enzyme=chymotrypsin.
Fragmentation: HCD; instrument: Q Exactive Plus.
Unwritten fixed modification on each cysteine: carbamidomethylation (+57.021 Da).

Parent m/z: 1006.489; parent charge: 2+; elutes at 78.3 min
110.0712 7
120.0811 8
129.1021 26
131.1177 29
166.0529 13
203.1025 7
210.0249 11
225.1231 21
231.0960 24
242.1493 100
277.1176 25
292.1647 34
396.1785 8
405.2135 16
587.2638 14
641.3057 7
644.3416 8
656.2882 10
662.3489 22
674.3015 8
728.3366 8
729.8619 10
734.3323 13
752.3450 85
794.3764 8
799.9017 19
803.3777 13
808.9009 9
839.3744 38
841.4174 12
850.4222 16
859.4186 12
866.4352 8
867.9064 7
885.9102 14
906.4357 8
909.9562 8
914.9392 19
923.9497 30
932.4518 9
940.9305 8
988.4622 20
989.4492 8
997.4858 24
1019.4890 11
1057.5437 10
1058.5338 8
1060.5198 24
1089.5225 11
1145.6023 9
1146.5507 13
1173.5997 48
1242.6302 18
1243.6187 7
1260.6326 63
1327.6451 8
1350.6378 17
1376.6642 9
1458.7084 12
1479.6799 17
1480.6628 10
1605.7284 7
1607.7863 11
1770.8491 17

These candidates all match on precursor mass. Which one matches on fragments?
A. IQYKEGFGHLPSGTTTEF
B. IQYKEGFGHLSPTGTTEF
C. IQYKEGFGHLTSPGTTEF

Option: B; peptide: IQYKEGFGHLSPTGTTEF.

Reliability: 99%
Ion assignments:
| m/z | ion |
|---|---|
| 110.0712 | imm. H |
| 120.0811 | imm. F |
| 203.1025 | int TT |
| 225.1231 | b2-NH3+ |
| 231.0960 | int TE |
| 242.1493 | b2+ |
| 277.1176 | y2-H2O+ |
| 292.1647 | int YK |
| 396.1785 | y3+ |
| 405.2135 | b3+ |
| 587.2638 | int PTGTTE |
| 644.3416 | b5-H2O+ |
| 662.3489 | b5+ |
| 729.8619 | b13++ |
| 734.3323 | y7-H2O+ |
| 752.3450 | y7+ |
| 799.9017 | b15-H2O++ |
| 808.9009 | b15++ |
| 839.3744 | y8+ |
| 850.4222 | b16-H2O++ |
| 859.4186 | b16++ |
| 866.4352 | b7+ |
| 885.9102 | y16++ |
| 906.4357 | b8-NH3+ |
| 914.9392 | b17-H2O++ |
| 923.9497 | b17++ |
| 940.9305 | y17-H2O++ |
| 997.4858 | parent-H2O++ |
| 1060.5198 | b9+ |
| 1089.5225 | y10+ |
| 1145.6023 | a10+ |
| 1146.5507 | y11+ |
| 1173.5997 | b10+ |
| 1242.6302 | b11-H2O+ |
| 1243.6187 | b11-NH3+ |
| 1260.6326 | b11+ |
| 1350.6378 | y13+ |
| 1479.6799 | y14+ |
| 1607.7863 | y15+ |
| 1770.8491 | y16+ |